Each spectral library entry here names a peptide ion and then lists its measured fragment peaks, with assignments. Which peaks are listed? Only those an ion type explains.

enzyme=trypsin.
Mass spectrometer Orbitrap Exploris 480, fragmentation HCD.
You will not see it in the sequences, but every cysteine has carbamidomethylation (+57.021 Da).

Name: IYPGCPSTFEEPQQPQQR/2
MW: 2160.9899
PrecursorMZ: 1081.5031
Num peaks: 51
133.043 10 C(cam) immonium
136.075 7 Y immonium
155.081 5 int(PG)
175.119 7 y1+
218.059 1 int(GC)
249.159 13 a2+
277.154 8 b2+
303.177 3 y2+
315.111 66 int(PGC)
318.143 2 int(YPG)
354.176 1 int(PQQ)
412.163 2 int(PGCP)
433.207 1 int(PSTF)
478.175 5 int(YPGC)
499.196 5 int(PGCPS)
511.261 4 y4-NH3+
528.288 54 y4+
562.248 3 int(PSTFE)
563.263 6 a5+
591.259 6 b5+
600.244 5 int(PGCPST)
639.322 1 y5-NH3+
656.346 10 y5+
691.293 7 int(PSTFEE)
777.866 2 y13-NH3++
784.403 3 y6+
786.375 14 y13++
857.382 2 y14-H2O++
864.431 3 y7-NH3+
866.389 7 y14++
881.457 76 y7+
934.423 6 y16-H2O++
934.919 9 y16-NH3++
943.426 100 y16++
992.491 2 y8-H2O+
1010.499 24 y8+
1023.457 1 b9+
1024.957 11 y17++
1121.530 2 y9-H2O+
1122.519 1 y9-NH3+
1139.541 23 y9+
1281.543 2 b11+
1286.609 22 y10+
1387.657 13 y11+
1474.687 8 y12+
1553.728 3 y13-H2O+
1554.726 4 y13-NH3+
1571.741 78 y13+
1731.771 3 b15+
1788.793 5 y15+
1885.847 8 y16+
Chance of being right: 0.99

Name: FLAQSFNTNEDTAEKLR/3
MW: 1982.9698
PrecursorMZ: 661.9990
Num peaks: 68
120.080 100 F immonium
157.133 3 int(LA-CO)
172.107 1 int(AQ-CO)
175.119 11 y1+
185.128 3 int(LA)
188.103 4 int(QS-CO)
198.087 3 int(QS-H2O)
200.103 18 int(AQ)
207.112 11 int(SF-CO)
216.097 8 int(QS)
217.097 2 int(SF-H2O)
233.164 82 a2+
235.107 5 int(SF)
244.092 1 int(NE)
261.159 41 b2+
262.118 4 int(FN)
269.124 5 int(AQS-H2O)
287.134 7 int(AQS)
288.203 9 y2+
313.186 2 int(LAQ)
332.196 7 b3+
349.150 2 int(SFN)
359.216 2 y6++
363.166 3 int(QSF)
416.297 8 y3+
416.729 2 y7++
450.196 2 int(SFNT)
460.254 1 b4+
477.208 1 int(QSFN)
538.271 3 y9++
545.340 6 y4+
547.286 1 b5+
579.790 2 y10-H2O++
588.795 7 y10++
616.377 9 y5+
636.811 3 y11-H2O++
637.305 7 y11-NH3++
645.817 12 y11++
710.346 2 y12-H2O++
710.840 4 y12-NH3++
717.424 19 y6+
719.352 10 y12++
753.863 4 y13-H2O++
754.358 7 y13-NH3++
762.867 22 y13++
817.891 6 y14-H2O++
818.385 13 y14-NH3++
826.895 6 y14++
832.452 18 y7+
853.409 3 y15-H2O++
853.906 6 y15-NH3++
862.414 18 y15++
918.954 1 y16++
943.479 3 y8-H2O+
961.493 16 y8+
1057.524 2 y9-H2O+
1058.511 4 y9-NH3+
1075.536 21 y9+
1158.569 2 y10-H2O+
1159.561 3 y10-NH3+
1176.583 18 y10+
1272.622 2 y11-H2O+
1273.603 7 y11-NH3+
1290.626 18 y11+
1420.675 1 y12-NH3+
1437.693 5 y12+
1507.703 3 y13-NH3+
1524.725 9 y13+
Chance of being right: 0.99

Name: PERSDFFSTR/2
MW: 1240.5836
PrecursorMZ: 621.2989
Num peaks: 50
112.087 15 R-NH3 immonium
120.081 32 F immonium
157.108 5 y1-H2O+
158.092 23 y1-NH3+
161.091 3 int(ST-CO)
175.119 86 y1+
189.087 6 int(ST)
199.107 22 a2+
227.102 16 b2+
259.140 17 y2-NH3+
276.167 8 y2+
346.171 10 y3-NH3+
359.166 3 int(RSD)
363.198 9 y3+
366.177 10 b3-NH3+
366.668 4 b6++
383.203 16 b3+
470.233 3 b4+
474.713 6 b8-H2O++
483.719 3 b8++
493.241 3 y4-NH3+
499.244 3 y8-H2O++
499.737 7 y8-NH3++
508.250 70 y8++
510.266 10 y4+
563.768 4 y9-H2O++
568.234 8 b5-NH3+
572.773 10 y9++
585.262 72 b5+
612.293 44 precursor-H2O++
612.786 100 precursor-NH3++
639.325 3 y5-H2O+
640.312 3 y5-NH3+
657.335 81 y5+
715.305 3 b6-NH3+
732.329 24 b6+
755.341 3 y6-NH3+
772.360 13 y6+
841.382 5 y7-H2O+
851.404 12 a7+
859.392 47 y7+
879.397 29 b7+
938.432 7 a8+
948.419 14 b8-H2O+
966.429 17 b8+
998.467 23 y8-NH3+
1039.481 16 a9+
1049.467 10 b9-H2O+
1067.477 14 b9+
1127.509 37 y9-NH3+
Chance of being right: 0.99